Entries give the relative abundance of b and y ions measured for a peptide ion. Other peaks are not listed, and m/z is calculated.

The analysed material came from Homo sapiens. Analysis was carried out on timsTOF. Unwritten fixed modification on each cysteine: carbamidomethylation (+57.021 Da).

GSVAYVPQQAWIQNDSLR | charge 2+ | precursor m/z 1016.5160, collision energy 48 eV
```text
244.129,33 = b3
315.166,100 = b4
478.230,27 = b5
577.298,28 = b6
604.305,15 = y5
732.363,21 = y6
845.448,28 = y7
1102.564,14 = y9
1455.734,4 = y12
```

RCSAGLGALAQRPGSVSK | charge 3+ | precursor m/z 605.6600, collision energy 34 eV
```text
465.262,69 = y9^2
557.322,83 = y11^2
621.330,99 = b12^2
645.314,47 = b6
669.857,9 = b13^2
702.335,95 = b7
741.883,77 = b15^2
773.372,69 = b8
791.418,70 = b16^2
834.934,77 = b17^2
858.479,10 = y8
929.516,60 = y9
1113.637,100 = y11
```

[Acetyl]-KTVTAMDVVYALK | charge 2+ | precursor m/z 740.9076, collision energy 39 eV
```text
272.160,100 = b2
331.234,53 = y3
371.229,69 = b3
472.277,60 = b4
494.297,74 = y4
593.366,49 = y5
692.434,43 = y6
789.381,45 = b7
807.461,15 = y7
888.450,41 = b8
938.502,9 = y8
1009.539,51 = y9
1110.586,68 = y10
1209.655,45 = y11
1310.702,60 = y12
```

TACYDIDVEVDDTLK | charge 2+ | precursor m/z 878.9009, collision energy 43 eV
```text
333.123,97 = b3
496.186,60 = b4
724.297,100 = b6
819.409,74 = y7
1146.589,49 = y10
1261.616,21 = y11
1424.679,46 = y12
```

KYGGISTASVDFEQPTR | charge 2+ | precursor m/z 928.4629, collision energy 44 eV
```text
349.187,40 = b3
373.219,55 = y3
501.278,30 = y4
519.293,100 = b5
606.325,34 = b6
707.372,38 = b7
777.389,16 = y6
778.409,64 = b8
892.416,37 = y7
991.484,43 = y8
1078.516,53 = y9
1079.537,62 = b11
1149.553,55 = y10
1250.601,41 = y11
1564.760,23 = y15
```

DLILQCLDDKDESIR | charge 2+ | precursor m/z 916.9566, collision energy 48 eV
```text
229.118,54 = b2
342.202,100 = b3
375.235,35 = y3
455.286,36 = b4
504.278,28 = y4
583.345,35 = b5
619.305,48 = y5
743.376,37 = b6
747.400,37 = y6
862.427,37 = y7
977.453,44 = y8
1086.514,17 = b9
1090.537,26 = y9
1250.568,36 = y10
1329.635,13 = b11
1378.627,42 = y11
1491.711,18 = y12
1604.795,27 = y13
```

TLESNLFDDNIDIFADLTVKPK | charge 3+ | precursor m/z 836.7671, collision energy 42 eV
```text
215.139,31 = b2
344.182,37 = b3
372.261,60 = y3
436.266,86 = y8^2
545.257,39 = b5
572.377,32 = y5
658.341,45 = b6
680.398,47 = y12^2
685.461,100 = y6
800.488,51 = y7
852.446,41 = y15^2
871.525,8 = y8
920.436,26 = b8
925.980,37 = y16^2
982.522,38 = y17^2
1018.593,23 = y9
1035.463,29 = b9
1039.544,19 = y18^2
1131.677,21 = y10
1147.581,47 = y20^2
1149.506,33 = b10
1246.704,14 = y11
1359.788,39 = y12
1377.617,15 = b12
```

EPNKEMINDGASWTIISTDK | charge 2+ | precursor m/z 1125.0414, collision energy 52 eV
```text
450.219,85 = y4
469.241,76 = b4
563.304,83 = y5
598.283,100 = b5
729.324,76 = b6
842.408,74 = b7
963.515,33 = y8
1121.584,21 = y10
1199.536,45 = b11
```

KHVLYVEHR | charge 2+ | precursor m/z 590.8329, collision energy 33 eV
```text
312.178,22 = y2
441.220,100 = y3
478.314,52 = b4
540.289,36 = y4
703.352,48 = y5
740.445,78 = b6
816.436,67 = y6
869.488,47 = b7
915.505,38 = y7
1006.547,11 = b8
```

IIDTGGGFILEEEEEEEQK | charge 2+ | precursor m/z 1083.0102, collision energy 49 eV
```text
342.202,95 = b3
443.250,44 = b4
533.257,50 = y4
557.293,57 = b6
614.314,46 = b7
662.299,96 = y5
761.383,100 = b8
791.342,60 = y6
874.467,82 = b9
920.384,40 = y7
987.551,27 = b10
1049.427,8 = y8
1116.594,27 = b11
1178.469,60 = y9
1291.554,45 = y10
```